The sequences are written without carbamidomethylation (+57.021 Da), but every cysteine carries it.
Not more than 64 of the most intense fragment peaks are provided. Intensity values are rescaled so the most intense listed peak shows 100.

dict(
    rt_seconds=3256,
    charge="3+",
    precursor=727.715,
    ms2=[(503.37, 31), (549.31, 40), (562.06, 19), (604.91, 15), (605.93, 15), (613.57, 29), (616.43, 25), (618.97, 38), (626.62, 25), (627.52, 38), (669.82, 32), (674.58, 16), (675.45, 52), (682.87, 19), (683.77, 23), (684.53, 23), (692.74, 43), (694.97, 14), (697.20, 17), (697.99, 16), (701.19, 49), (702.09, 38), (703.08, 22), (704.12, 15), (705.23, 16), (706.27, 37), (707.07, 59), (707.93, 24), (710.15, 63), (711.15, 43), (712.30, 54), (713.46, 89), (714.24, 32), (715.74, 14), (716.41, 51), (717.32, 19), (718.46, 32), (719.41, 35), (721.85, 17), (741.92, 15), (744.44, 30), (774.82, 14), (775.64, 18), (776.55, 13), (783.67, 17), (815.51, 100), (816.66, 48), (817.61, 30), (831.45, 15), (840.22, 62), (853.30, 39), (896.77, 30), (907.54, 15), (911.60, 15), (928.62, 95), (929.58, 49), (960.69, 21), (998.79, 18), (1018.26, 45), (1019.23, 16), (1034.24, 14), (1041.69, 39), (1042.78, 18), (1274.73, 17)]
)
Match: [Carbamyl]-YRGEYKDNALLAQLIQDK 0.85
Chemical formula: C96H153N27O31
Calculated monoisotopic mass: 2180.1226 Da
Explained intensity: 42%
Source protein: Syntaxin-binding protein 1 (Stxbp1, O08599)
Location: 191-208
Species: Mus musculus
Measured neutral mass: 2180.123 Da
Assigned peaks:
m/z 503.37: y4
m/z 616.43: y5
m/z 744.44: y6
m/z 815.51: y7
m/z 928.62: y8
m/z 1041.69: y9
m/z 549.31: b4
m/z 712.30: b5
m/z 627.52: b10(2+)
m/z 683.77: b11(2+)
m/z 719.41: b12(2+)
m/z 783.67: b13(2+)
m/z 840.22: b14(2+)
m/z 896.77: b15(2+)
m/z 960.69: b16(2+)
m/z 1018.26: b17(2+)
m/z 911.60: y8-NH3
m/z 604.91: y11-H2O(2+)
m/z 721.85: precursor-H2O(3+)
m/z 816.66: y7 13C
m/z 929.58: y8 13C
m/z 1042.78: y9 13C

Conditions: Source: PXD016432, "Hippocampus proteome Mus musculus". organism=Mus musculus. The digestion used trypsin. Tandem mass spectra were obtained on Orbitrap Fusion ETD by means of CID fragmentation. MS2 resolution: low (0.5 m/z tolerance).